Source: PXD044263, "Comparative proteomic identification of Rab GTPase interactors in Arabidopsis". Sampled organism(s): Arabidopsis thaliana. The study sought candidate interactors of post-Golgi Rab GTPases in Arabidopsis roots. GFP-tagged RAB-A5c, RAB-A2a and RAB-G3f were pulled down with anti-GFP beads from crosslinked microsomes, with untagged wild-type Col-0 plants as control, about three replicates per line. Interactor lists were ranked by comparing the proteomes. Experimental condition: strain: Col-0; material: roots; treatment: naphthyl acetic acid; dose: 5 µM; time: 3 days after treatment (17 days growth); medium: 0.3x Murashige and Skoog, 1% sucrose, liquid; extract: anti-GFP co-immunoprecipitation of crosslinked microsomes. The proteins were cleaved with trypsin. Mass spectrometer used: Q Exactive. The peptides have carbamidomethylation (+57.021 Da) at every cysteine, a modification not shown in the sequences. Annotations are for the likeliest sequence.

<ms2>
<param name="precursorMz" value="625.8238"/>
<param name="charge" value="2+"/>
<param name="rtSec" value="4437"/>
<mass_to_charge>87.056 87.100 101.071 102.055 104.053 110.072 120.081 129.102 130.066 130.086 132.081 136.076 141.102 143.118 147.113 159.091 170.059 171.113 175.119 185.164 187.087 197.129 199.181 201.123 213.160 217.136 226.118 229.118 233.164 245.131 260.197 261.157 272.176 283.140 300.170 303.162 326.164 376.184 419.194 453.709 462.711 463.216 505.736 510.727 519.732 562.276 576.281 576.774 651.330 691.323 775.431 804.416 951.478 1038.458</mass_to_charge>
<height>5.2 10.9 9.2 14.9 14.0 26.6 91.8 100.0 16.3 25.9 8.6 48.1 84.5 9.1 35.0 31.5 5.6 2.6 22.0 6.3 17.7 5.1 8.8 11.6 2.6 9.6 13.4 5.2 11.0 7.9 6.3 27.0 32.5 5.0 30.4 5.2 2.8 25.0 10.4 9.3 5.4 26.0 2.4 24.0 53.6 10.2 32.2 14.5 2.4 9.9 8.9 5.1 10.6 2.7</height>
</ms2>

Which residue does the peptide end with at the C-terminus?
Lysine, written K.

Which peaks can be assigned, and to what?
147.11 = y1+ +K, 261.16 = y2+ +N, 376.18 = y3+ +D, 463.22 = y4+ +S, 691.32 = y6+ +DI, 804.42 = y7+ +I, 951.48 = y8+ +F, 300.17 = b2+ +LW, 129.10 = y1-H2O+, 130.09 = y1-NH3+, 272.18 = a2+, 87.06 = imm N, 120.08 = imm F, 159.09 = imm W

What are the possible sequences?
LWFIDISDNK [almost certain]

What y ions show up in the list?
y1, y2, y3, y4, y6, y7 and y8.

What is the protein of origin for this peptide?
ATP:AMP phosphotransferase (AT9943_LOCUS22941, A0A7G2FIH1), residues 239 to 248 (shared; other genes: 5).